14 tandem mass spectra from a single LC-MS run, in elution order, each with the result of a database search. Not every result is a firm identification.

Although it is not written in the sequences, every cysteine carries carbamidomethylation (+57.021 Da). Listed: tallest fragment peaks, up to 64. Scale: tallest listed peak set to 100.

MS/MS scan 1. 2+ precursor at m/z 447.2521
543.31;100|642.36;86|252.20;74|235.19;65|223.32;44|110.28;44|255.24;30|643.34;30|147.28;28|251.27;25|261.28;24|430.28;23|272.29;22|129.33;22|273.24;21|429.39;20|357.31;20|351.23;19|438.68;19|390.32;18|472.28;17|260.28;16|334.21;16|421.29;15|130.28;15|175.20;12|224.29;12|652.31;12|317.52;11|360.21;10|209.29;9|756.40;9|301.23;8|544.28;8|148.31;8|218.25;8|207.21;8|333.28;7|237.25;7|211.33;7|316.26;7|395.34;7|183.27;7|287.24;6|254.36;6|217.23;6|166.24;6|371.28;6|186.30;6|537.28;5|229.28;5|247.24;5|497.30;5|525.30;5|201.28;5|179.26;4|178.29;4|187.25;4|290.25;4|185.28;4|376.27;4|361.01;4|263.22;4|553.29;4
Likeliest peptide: NHVATVPR
Chance of being right: 0.99
PTMs: none | Bonds covered: 6 of 7 | Observed mass: 892.490 Da
Assignments: 175.20 [y1]; 371.28 [y3]; 472.28 [y4]; 543.31 [y5]; 642.36 [y6]; 390.32 [y7^2]; 252.20 [b2]; 351.23 [b3]; 360.21 [b7^2]; 525.30 [y5-H2O]; 235.19 [b2-NH3]; 333.28 [b3-H2O]; 334.21 [b3-NH3]; 272.29 [y2 or y5^2]; 110.28 [imm(H)]; 544.28 [y5 M+1]; 643.34 [y6 M+1]

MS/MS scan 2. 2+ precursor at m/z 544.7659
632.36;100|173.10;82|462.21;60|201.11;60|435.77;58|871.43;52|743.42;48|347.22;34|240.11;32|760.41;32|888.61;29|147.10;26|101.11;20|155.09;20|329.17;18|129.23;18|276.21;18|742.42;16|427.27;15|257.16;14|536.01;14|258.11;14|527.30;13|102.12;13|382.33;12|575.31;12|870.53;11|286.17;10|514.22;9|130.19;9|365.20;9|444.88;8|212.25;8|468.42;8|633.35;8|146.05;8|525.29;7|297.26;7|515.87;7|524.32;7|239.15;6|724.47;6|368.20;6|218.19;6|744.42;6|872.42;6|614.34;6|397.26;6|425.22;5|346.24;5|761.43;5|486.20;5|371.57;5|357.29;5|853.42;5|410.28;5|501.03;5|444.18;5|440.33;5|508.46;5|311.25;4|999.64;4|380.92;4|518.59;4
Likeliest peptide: AEQQGIDAEK
Chance of being right: 0.99
PTMs: none | Bonds covered: 8 of 9 | Observed mass: 1087.517 Da
Assignments: 147.10 [y1]; 276.21 [y2]; 347.22 [y3]; 462.21 [y4]; 575.31 [y5]; 632.36 [y6]; 760.41 [y7]; 380.92 [y7^2]; 888.61 [y8]; 444.88 [y8^2]; 201.11 [b2]; 329.17 [b3]; 514.22 [b5]; 129.23 [y1-H2O]; 444.18 [y4-H2O]; 614.34 [y6-H2O]; 743.42 [y7-NH3]; 870.53 [y8-H2O]; 871.43 [y8-NH3]; 435.77 [y8-H2O^2]; 999.64 [y9-H2O]; 311.25 [b3-H2O]; 440.33 [b4-NH3]; 724.47 [b7-H2O]; 173.10 [a2]; 742.42 [b7 or y7-H2O]; 536.01 [parent-H2O^2]; 633.35 [y6 M+1]; 744.42 [y7-NH3 M+1]; 761.43 [y7 M+1]; 872.42 [y8-NH3 M+1]

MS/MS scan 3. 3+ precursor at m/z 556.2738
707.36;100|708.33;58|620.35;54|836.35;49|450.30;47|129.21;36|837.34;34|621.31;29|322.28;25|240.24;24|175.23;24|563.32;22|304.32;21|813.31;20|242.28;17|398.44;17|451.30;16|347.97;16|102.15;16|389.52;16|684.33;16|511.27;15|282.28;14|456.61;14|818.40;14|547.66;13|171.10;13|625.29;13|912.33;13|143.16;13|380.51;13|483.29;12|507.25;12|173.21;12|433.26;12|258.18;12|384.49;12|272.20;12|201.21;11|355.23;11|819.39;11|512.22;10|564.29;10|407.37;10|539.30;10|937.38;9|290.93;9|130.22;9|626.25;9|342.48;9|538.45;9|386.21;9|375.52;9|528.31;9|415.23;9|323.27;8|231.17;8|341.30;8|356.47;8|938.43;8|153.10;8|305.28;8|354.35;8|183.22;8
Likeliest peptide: EKDGVNSTESGLQFR
Chance of being right: 0.99
PTMs: none | Bonds covered: 9 of 14 | Observed mass: 1665.800 Da
Assignments: 175.23 [y1]; 322.28 [y2]; 450.30 [y3]; 563.32 [y4]; 282.28 [y4^2]; 620.35 [y5]; 707.36 [y6]; 354.35 [y6^2]; 836.35 [y7]; 937.38 [y8]; 258.18 [b2]; 433.26 [y3-NH3]; 355.23 [b3-H2O]; 511.27 [b5-H2O]; 625.29 [b6-H2O]; 102.15 [a1]; 451.30 [y3 M+1]; 564.29 [y4 M+1]; 621.31 [y5 M+1]; 708.33 [y6 M+1]

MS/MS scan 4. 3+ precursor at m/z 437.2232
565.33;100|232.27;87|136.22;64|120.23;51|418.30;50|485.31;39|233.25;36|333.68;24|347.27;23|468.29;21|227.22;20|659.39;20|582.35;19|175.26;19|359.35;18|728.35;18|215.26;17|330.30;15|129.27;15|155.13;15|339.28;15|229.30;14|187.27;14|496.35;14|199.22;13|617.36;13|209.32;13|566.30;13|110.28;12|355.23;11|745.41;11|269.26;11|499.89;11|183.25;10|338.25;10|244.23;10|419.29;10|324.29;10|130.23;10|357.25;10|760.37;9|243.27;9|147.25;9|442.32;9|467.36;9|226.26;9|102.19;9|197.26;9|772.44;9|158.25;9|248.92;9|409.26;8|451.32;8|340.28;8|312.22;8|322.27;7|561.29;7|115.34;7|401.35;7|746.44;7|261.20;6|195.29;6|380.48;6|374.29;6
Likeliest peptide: DKLQPYFADGR
Chance of being right: 0.99
PTMs: none | Bonds covered: 9 of 10 | Observed mass: 1308.648 Da
Assignments: 175.26 [y1]; 232.27 [y2]; 347.27 [y3]; 418.30 [y4]; 565.33 [y5]; 728.35 [y6]; 244.23 [b2]; 357.25 [b3]; 485.31 [b4]; 243.27 [b4^2]; 582.35 [b5]; 745.41 [b6]; 401.35 [y4-NH3]; 339.28 [b3-H2O]; 467.36 [b4-H2O]; 468.29 [b4-NH3 or y8-H2O^2]; 120.23 [imm(F)]; 136.22 [imm(Y)]; 419.29 [y4 M+1]; 566.30 [y5 M+1]; 746.44 [b6 M+1]

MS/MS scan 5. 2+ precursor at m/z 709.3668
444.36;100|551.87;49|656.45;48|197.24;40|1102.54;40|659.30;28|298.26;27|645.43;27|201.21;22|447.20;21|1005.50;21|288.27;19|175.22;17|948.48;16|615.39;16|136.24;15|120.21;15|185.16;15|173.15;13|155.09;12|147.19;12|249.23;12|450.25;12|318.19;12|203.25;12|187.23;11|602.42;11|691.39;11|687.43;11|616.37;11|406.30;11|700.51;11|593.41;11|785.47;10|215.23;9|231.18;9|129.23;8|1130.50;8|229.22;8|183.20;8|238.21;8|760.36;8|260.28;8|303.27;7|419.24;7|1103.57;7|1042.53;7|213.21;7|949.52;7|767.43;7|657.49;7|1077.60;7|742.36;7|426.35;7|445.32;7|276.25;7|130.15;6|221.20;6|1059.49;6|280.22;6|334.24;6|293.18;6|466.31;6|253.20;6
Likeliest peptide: ITTPGYEPDPSIK
Chance of being right: 0.99
PTMs: none | Bonds covered: 9 of 12 | Observed mass: 1416.719 Da
Assignments: 147.19 [y1]; 260.28 [y2]; 444.36 [y4]; 656.45 [y6]; 785.47 [y7]; 948.48 [y8]; 1005.50 [y9]; 1102.54 [y10]; 551.87 [y10^2]; 602.42 [y11^2]; 215.23 [b2]; 129.23 [y1-H2O]; 426.35 [y4-H2O]; 767.43 [y7-H2O]; 197.24 [b2-H2O]; 298.26 [b3-H2O]; 615.39 [b6-H2O]; 187.23 [a2]; 288.27 [a3]; 700.51 [parent-H2O^2]; 136.24 [imm(Y)]; 445.32 [y4 M+1]; 657.49 [y6 M+1]; 949.52 [y8 M+1]; 1103.57 [y10 M+1]

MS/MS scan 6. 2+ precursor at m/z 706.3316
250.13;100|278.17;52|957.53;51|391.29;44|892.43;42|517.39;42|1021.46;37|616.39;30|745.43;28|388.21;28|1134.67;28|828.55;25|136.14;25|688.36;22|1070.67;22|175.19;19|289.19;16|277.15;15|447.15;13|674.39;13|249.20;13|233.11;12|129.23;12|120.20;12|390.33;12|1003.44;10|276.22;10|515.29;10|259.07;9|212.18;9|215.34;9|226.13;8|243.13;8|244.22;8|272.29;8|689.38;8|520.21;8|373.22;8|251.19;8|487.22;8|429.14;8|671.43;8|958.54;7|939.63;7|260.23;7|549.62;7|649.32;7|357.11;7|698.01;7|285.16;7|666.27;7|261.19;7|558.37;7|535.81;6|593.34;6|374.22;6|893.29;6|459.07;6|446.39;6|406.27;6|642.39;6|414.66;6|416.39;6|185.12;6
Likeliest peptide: NYLEM[+15.9949]EVEVNR
Chance of being right: 0.99
PTMs: oxidation on M5 | Bonds covered: 9 of 10 | Observed mass: 1410.649 Da
Assignments: 175.19 [y1]; 289.19 [y2]; 388.21 [y3]; 517.39 [y4]; 616.39 [y5]; 745.43 [y6]; 892.43 [y7]; 1021.46 [y8]; 1134.67 [y9]; 278.17 [b2]; 391.29 [b3]; 520.21 [b4]; 1003.44 [y8-H2O]; 250.13 [a2]; 136.14 [imm(Y)]; 893.29 [y7 M+1]

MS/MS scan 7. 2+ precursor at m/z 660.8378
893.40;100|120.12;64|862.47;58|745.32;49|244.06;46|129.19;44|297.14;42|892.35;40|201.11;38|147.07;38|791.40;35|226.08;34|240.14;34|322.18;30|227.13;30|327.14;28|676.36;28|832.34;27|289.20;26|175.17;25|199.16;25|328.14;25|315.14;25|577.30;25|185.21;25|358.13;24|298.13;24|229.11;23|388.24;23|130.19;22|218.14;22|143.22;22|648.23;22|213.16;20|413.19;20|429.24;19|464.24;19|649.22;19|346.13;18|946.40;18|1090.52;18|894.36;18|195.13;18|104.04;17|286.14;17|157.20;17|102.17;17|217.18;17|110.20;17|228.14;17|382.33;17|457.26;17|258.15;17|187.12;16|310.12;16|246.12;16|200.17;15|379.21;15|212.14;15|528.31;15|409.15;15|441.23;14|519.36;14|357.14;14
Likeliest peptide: ETDIADVLTSTR
Chance of being right: 0.90
PTMs: none | Bonds covered: 8 of 11 | Observed mass: 1319.661 Da
Assignments: 175.17 [y1]; 464.24 [y4]; 577.30 [y5]; 676.36 [y6]; 791.40 [y7]; 862.47 [y8]; 1090.52 [y10]; 346.13 [b3]; 258.15 [y2-H2O]; 213.16 [b2-H2O]; 441.23 [b4-H2O]

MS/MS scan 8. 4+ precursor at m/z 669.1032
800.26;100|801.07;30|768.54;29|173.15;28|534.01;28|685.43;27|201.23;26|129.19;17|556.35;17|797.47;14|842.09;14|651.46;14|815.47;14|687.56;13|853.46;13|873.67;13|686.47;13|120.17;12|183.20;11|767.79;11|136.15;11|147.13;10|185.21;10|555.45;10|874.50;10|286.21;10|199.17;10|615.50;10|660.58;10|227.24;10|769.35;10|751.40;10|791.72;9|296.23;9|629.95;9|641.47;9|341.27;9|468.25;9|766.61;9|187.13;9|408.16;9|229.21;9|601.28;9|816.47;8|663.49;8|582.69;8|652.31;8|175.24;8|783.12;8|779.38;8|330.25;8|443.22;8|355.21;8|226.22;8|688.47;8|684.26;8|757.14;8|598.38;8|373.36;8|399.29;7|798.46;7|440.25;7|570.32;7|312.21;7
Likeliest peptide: LSLGDLDTLM[+15.9949]PQDM[+15.9949]INAKPISAAVK
Chance of being right: 0.99
PTMs: oxidation on M10 and oxidation on M14 | Bonds covered: 9 of 24 | Observed mass: 2672.384 Da
Assignments: 147.13 [y1]; 685.43 [y7]; 629.95 [y12^2]; 687.56 [y13^2]; 751.40 [y14^2]; 800.26 [y15^2]; 873.67 [y16^2]; 201.23 [b2]; 815.47 [b8]; 129.19 [y1-H2O]; 570.32 [y6-H2O]; 183.20 [b2-H2O]; 296.23 [b3-H2O]; 468.25 [b5-H2O]; 797.47 [b8-H2O]; 173.15 [a2]; 286.21 [a3]; 686.47 [y7 M+1]; 798.46 [b8-H2O M+1]; 816.47 [b8 M+1]

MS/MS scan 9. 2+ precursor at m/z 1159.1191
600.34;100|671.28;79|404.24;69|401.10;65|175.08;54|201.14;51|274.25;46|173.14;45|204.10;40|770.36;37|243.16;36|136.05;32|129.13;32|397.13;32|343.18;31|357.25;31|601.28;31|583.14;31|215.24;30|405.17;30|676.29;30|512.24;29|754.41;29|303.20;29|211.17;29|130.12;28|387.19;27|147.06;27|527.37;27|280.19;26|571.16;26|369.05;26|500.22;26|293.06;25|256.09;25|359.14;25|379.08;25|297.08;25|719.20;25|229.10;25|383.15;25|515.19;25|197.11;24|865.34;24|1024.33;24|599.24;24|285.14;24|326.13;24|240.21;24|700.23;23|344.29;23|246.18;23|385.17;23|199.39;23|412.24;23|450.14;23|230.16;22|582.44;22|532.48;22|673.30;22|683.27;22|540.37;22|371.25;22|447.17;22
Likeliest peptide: TVIGDDVFVGSDTQLVAPVTVGK
Chance of being right: 0.99
PTMs: none | Bonds covered: 10 of 22 | Observed mass: 2316.224 Da
Assignments: 147.06 [y1]; 204.10 [y2]; 303.20 [y3]; 404.24 [y4]; 600.34 [y6]; 671.28 [y7]; 770.36 [y8]; 201.14 [b2]; 371.25 [b4]; 700.23 [b7]; 129.13 [y1-H2O]; 285.14 [y3-H2O]; 387.19 [y4-NH3]; 173.14 [a2]; 343.18 [a4]

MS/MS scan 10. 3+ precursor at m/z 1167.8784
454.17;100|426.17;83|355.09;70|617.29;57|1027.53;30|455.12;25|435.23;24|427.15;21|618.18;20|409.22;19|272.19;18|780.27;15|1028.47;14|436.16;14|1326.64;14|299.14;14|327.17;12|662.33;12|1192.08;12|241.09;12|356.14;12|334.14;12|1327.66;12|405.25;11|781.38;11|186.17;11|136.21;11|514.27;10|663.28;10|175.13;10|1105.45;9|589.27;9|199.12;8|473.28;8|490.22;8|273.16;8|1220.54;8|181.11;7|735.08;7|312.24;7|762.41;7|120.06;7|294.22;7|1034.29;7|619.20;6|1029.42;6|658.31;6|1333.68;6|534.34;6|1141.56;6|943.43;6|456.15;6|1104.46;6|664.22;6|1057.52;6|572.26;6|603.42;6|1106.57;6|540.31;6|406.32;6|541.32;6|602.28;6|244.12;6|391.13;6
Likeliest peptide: [-17.0265]-QENVYYYITTLNENYHM[+15.9949]PAMPAGAEEGIRK
Chance of being right: 0.90
PTMs: cyclisation to pyroglutamate on the N-terminus and oxidation on M17 | Bonds covered: 10 of 29 | Observed mass: 3500.613 Da
Assignments: 473.28 [y4]; 602.28 [y5]; 1027.53 [y10]; 514.27 [y10^2]; 1326.64 [y13]; 241.09 [b2]; 355.09 [b3]; 454.17 [b4]; 617.29 [b5]; 780.27 [b6]; 943.43 [b7]; 1141.56 [y11-NH3]; 327.17 [a3]; 426.17 [a4]; 589.27 [a5]; 136.21 [imm(Y)]; 356.14 [b3 M+1]; 455.12 [b4 M+1]; 618.18 [b5 M+1]; 1327.66 [y13 M+1]

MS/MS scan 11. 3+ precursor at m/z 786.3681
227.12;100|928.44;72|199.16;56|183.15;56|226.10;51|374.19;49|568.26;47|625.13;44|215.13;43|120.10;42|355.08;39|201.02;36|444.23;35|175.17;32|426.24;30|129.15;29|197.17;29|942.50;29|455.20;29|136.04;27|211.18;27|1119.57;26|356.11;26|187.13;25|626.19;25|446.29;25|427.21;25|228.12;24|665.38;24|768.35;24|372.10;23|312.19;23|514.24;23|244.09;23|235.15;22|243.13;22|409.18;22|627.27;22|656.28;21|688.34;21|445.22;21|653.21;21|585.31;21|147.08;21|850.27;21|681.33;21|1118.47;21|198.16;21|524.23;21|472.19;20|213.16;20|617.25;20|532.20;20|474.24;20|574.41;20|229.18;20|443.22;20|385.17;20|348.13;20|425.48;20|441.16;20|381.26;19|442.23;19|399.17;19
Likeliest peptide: MM[+15.9949]CADPQLNALDGTLSELFSK
Chance of being right: 0.60
Alternative assignments: M[+15.9949]MCADPQLNALDGTLSELFSK [0.25]
Localization is not certain.
Observed mass: 2356.082 Da
Assignments, taking the likeliest candidate: 147.08 [y1]; 381.26 [y3]; 312.19 [y5^2]; 625.13 [b5]; 850.27 [b7]; 129.15 [y1-H2O]; 120.10 [imm(F)]

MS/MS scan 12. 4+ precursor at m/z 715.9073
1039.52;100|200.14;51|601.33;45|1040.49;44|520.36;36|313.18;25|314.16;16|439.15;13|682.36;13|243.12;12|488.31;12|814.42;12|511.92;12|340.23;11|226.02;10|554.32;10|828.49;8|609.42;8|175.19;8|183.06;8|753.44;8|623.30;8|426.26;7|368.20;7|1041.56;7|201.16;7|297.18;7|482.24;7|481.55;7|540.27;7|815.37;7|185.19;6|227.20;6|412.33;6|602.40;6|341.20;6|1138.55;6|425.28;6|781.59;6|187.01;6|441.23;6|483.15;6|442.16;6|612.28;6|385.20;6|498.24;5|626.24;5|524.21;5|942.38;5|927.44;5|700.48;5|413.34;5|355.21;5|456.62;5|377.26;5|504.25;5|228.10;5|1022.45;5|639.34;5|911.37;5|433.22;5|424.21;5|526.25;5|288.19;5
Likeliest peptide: AQILQQAGTSVLAQANQVPQNVLSLLR
Chance of being right: 0.99
PTMs: none | Bonds covered: 13 of 26 | Observed mass: 2859.600 Da
Assignments: 175.19 [y1]; 288.19 [y2]; 488.31 [y4]; 601.33 [y5]; 700.48 [y6]; 814.42 [y7]; 1039.52 [y9]; 520.36 [y9^2]; 200.14 [b2]; 313.18 [b3]; 426.26 [b4]; 554.32 [b5]; 682.36 [b6]; 753.44 [b7]; 183.06 [b2-NH3]; 602.40 [y5 M+1]; 815.37 [y7 M+1]; 1040.49 [y9 M+1]

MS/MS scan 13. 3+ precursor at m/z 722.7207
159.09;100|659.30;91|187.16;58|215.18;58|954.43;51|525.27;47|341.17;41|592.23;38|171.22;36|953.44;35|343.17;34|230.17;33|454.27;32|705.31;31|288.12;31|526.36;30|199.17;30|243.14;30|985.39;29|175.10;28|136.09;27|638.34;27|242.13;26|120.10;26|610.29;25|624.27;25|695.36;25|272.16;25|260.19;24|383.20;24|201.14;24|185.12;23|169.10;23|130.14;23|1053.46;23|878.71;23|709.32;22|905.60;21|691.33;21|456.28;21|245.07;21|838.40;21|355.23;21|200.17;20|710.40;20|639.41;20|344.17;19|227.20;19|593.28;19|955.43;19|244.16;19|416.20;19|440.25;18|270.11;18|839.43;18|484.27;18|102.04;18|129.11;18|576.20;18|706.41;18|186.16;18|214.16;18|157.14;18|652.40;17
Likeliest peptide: LTWTQLLEEVDEALALGHK
Chance of being right: 0.99
PTMs: none | Bonds covered: 9 of 18 | Observed mass: 2165.140 Da
Assignments: 341.17 [y3]; 171.22 [y3^2]; 454.27 [y4]; 525.27 [y5]; 638.34 [y6]; 709.32 [y7]; 355.23 [y7^2]; 838.40 [y8]; 953.44 [y9]; 215.18 [b2]; 985.39 [b8]; 129.11 [y1-H2O]; 383.20 [b3-H2O]; 187.16 [a2]; 159.09 [imm(W)]

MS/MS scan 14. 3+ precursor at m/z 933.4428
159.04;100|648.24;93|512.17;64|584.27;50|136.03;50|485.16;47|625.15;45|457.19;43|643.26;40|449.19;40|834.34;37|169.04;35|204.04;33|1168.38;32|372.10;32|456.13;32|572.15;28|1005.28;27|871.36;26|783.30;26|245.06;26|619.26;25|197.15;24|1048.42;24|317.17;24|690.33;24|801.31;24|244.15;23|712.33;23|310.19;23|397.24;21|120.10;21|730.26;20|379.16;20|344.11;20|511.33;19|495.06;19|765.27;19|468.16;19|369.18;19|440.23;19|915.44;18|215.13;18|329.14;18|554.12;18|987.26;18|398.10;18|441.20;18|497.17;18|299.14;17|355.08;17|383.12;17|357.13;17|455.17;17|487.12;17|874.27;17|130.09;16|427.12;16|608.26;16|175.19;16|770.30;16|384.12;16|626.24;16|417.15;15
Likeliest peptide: EDGGDMADTLYPVLSWLTWPM[+15.9949]SIGK
Chance of being right: 0.90
PTMs: oxidation on M21 | Bonds covered: 10 of 24 | Observed mass: 2797.307 Da
Assignments: 204.04 [y2]; 317.17 [y3]; 648.24 [y6]; 834.34 [y7]; 468.16 [y8^2]; 1048.42 [y9]; 245.06 [b2]; 1005.28 [b10]; 1168.38 [b11]; 783.30 [b15^2]; 299.14 [y3-H2O]; 874.27 [b9-H2O]; 987.26 [b10-H2O]; 730.26 [b14-H2O^2]; 136.03 [imm(Y)]; 159.04 [imm(W)]

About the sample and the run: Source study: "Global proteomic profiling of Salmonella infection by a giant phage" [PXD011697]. Source organism: Salmonella phage SPN3US. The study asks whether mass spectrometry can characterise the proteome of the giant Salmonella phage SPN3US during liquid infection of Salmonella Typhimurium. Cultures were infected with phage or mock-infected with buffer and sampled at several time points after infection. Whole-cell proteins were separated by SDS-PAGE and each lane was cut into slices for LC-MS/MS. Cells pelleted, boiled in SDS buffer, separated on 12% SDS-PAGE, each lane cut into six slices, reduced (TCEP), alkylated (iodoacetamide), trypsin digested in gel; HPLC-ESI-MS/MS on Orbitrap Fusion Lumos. Experimental condition: material: cells; medium: M9CA medium with glucose. Protein cleavage by trypsin. Spectra from Orbitrap Fusion Lumos. Fragment masses are of low resolution, good to about 0.5 m/z.